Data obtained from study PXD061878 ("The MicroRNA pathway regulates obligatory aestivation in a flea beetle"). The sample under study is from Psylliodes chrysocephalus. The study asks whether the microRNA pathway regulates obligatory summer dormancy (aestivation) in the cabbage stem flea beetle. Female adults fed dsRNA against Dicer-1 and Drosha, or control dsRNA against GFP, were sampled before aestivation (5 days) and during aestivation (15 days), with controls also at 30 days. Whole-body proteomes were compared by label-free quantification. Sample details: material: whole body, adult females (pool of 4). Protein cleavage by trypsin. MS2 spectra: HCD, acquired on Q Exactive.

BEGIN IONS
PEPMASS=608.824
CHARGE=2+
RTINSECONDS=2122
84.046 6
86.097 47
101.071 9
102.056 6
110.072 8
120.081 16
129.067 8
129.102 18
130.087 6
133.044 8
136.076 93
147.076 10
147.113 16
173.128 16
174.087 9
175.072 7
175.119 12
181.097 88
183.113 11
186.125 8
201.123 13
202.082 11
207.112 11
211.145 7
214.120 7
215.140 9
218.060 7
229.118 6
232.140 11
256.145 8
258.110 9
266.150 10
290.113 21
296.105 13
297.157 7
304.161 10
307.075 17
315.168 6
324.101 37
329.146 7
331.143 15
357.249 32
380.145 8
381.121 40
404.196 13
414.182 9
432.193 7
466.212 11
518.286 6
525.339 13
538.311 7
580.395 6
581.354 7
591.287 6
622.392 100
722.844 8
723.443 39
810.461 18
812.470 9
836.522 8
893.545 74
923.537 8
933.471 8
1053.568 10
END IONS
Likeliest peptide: YC[Carbamidomethyl]GLTPPAPIK - firm, 99%
Mods: carbamidomethylation on C2
Formula: C56H89N13O15S
Share of listed intensity explained: 56%
Bonds covered: 8 of 10
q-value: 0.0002
Protein: Cubilin (PSYICH_LOCUS4490, A0A9P0G9V9)
Residues: 1986-1996
Order taken from the database: P7-A8, P9-I10
Assignments:
- L/I immonium, 86.097
- y1-H2O, 129.102
- y1-NH3, 130.087
- C(cam) immonium, 133.044
- Y immonium, 136.076
- y1, 147.113
- int PI, 211.145
- int LT, 215.140
- int C[Carbamidomethyl]G, 218.060
- int PPA, 266.150
- a2, 296.105
- b2, 324.101
- int C[Carbamidomethyl]GL, 331.143
- y3, 357.249
- b3, 381.121
- int C[Carbamidomethyl]GLT, 432.193
- y10-H2O 2+, 518.286
- y5, 525.339
- y6, 622.392
- y7, 723.443
- y8, 836.522
- y9, 893.545
- y10, 1053.568